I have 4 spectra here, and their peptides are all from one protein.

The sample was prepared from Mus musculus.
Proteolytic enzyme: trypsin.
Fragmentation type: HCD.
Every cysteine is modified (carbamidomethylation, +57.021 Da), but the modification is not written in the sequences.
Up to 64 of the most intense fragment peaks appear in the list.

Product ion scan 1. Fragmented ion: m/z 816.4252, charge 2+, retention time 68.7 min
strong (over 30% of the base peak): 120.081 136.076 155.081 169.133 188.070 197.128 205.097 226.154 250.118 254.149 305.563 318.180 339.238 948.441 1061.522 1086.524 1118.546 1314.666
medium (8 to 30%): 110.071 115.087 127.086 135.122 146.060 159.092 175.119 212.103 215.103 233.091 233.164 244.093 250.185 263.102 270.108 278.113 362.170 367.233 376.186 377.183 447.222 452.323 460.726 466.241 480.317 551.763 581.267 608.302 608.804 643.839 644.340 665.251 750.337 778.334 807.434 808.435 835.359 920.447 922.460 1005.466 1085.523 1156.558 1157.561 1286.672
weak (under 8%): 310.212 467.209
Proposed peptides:
  GPDEEHLGILGPVIW (99%)
What each peak is:
* 110.071 = immonium H
* 127.086 = a2+
* 155.081 = b2+
* 159.092 = immonium W
* 205.097 = y1+
* 254.149 = internal-GPV
* 270.108 = b3+
* 310.212 = internal-PVI
* 318.180 = y2+
* 367.233 = internal-LGPV
* 608.302 = b12++
* 608.804 = b12++ isotope
* 665.251 = b6+
* 750.337 = a7+
* 778.334 = b7+
* 835.359 = b8+
* 920.447 = a9+
* 948.441 = b9+
* 1061.522 = b10+
* 1118.546 = b11+
* 1286.672 = a13+
* 1314.666 = b13+

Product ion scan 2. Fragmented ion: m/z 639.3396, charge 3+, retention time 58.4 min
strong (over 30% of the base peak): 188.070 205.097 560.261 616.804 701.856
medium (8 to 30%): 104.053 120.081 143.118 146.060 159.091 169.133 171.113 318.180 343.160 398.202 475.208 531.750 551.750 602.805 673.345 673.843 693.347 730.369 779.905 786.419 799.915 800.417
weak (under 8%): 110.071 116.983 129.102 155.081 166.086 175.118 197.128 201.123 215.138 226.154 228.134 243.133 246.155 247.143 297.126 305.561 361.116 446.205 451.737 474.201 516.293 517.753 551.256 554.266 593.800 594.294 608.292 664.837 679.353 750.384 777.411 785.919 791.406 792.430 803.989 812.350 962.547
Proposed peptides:
  QRGPDEEHLGILGPVIW (99%)
What each peak is:
* 110.071 = immonium H
* 143.118 = internal-LG-CO
* 155.081 = internal-GP
* 159.091 = immonium W
* 169.133 = internal-PV-CO
* 171.113 = internal-LG
* 197.128 = internal-PV
* 205.097 = y1+
* 318.180 = y2+
* 475.208 = b8++
* 531.750 = b9++
* 551.256 = b10-H2O++
* 551.750 = b10-NH3++
* 554.266 = b5+
* 560.261 = b10++
* 608.292 = b11-NH3++
* 616.804 = b11++
* 664.837 = b12-NH3++
* 673.345 = b12++
* 673.843 = b12++ isotope
* 693.347 = b13-NH3++
* 701.856 = b13++
* 750.384 = b14++
* 791.406 = b15-NH3++
* 799.915 = b15++
* 800.417 = b15++ isotope
* 812.350 = b7+

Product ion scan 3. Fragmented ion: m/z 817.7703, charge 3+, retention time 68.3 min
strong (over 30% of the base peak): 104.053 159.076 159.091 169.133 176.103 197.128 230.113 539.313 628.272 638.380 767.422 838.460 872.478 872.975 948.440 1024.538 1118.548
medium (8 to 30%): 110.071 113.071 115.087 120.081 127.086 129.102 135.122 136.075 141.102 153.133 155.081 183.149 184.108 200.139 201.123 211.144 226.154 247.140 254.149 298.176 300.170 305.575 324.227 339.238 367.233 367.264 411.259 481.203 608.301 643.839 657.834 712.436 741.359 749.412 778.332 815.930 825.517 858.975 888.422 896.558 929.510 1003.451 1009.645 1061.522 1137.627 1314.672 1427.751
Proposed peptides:
  GPDEEHLGILGPVIWAEVGDTIK[Label:13C(6)] (99%)
What each peak is:
* 110.071 = immonium H
* 127.086 = a2+
* 135.122 = y1-H2O+
* 153.133 = y1+
* 155.081 = b2+
* 159.091 = immonium W
* 254.149 = internal-GPV
* 367.233 = internal-LGPV
* 367.264 = y3+
* 539.313 = y5+
* 608.301 = b12++
* 638.380 = y6+
* 657.834 = b13++
* 749.412 = y7-H2O+
* 767.422 = y7+
* 778.332 = b7+
* 838.460 = y8+
* 948.440 = b9+
* 1024.538 = y9+
* 1061.522 = b10+
* 1118.548 = b11+
* 1137.627 = y10+
* 1314.672 = b13+
* 1427.751 = b14+

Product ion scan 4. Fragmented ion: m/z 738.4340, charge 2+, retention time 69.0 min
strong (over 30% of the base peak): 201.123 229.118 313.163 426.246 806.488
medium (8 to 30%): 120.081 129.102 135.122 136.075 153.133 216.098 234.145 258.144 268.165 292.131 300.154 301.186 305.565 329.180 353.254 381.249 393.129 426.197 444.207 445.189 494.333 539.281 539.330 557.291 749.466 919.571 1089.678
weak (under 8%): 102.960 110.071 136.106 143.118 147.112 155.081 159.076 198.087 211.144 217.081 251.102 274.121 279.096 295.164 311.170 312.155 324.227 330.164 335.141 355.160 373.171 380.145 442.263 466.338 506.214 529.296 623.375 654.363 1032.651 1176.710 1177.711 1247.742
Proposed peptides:
  DIASGLIGPLILCK[Label:13C(6)] (99%)
What each peak is:
* 135.122 = y1-H2O+
* 136.106 = y1-NH3+
* 153.133 = y1+
* 155.081 = internal-GP
* 159.076 = internal-AS
* 198.087 = internal-ASG-H2O
* 201.123 = a2+
* 211.144 = internal-PL
* 216.098 = internal-ASG
* 229.118 = b2+
* 258.144 = internal-SGL
* 268.165 = internal-IGP
* 274.121 = internal-LC
* 300.154 = b3+
* 313.163 = y2+
* 324.227 = internal-PLI
* 329.180 = internal-IASG
* 381.249 = internal-LIGP
* 426.197 = b5-H2O+
* 426.246 = y3+
* 444.207 = b5+
* 529.296 = a6+
* 539.281 = b6-H2O+
* 539.330 = y4+
* 557.291 = b6+
* 749.466 = y6+
* 806.488 = y7+
* 919.571 = y8+
* 1032.651 = y9+
* 1089.678 = y10+
* 1176.710 = y11+
* 1177.711 = y11+ isotope
* 1247.742 = y12+

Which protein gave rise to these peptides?
Ceruloplasmin (Cp, Q61147).

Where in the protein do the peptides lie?
DIASGLIGPLILCK (187-200), QRGPDEEHLGILGPVIW (437-453), GPDEEHLGILGPVIW (439-453), GPDEEHLGILGPVIWAEVGDTIK (439-461).

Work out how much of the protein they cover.
Coverage = 39/1061 residues = 4%.